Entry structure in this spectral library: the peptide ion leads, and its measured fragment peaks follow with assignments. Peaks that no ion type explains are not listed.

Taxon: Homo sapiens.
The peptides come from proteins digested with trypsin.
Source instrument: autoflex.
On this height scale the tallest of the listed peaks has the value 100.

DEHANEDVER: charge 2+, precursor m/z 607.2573
267.1076	4	internal EH
338.1438	7	internal EHA
364.1235	11	b3-H2O
382.1311	43	b3
403.2267	11	y3
453.1733	15	b4
476.7130	2	y8-NH3²⁺
485.2199	66	y8²⁺
511.6847	2	b9-NH3²⁺
518.2509	9	y4
540.7361	9	y9-H2O²⁺
549.7405	23	y9²⁺
567.2120	15	b5
598.2518	18	precursor-H2O²⁺
598.7452	39	precursor-NH3²⁺
647.2965	25	y5
696.2499	4	b6
743.3300	4	y6-H2O
744.3085	7	y6-NH3
761.3370	85	y6
811.2863	19	b7
814.3680	6	y7-H2O
815.3499	2	y7-NH3
832.3763	100	y7
910.3576	4	b8
952.4133	3	y8-NH3
969.4341	15	y8
Reliability: 99%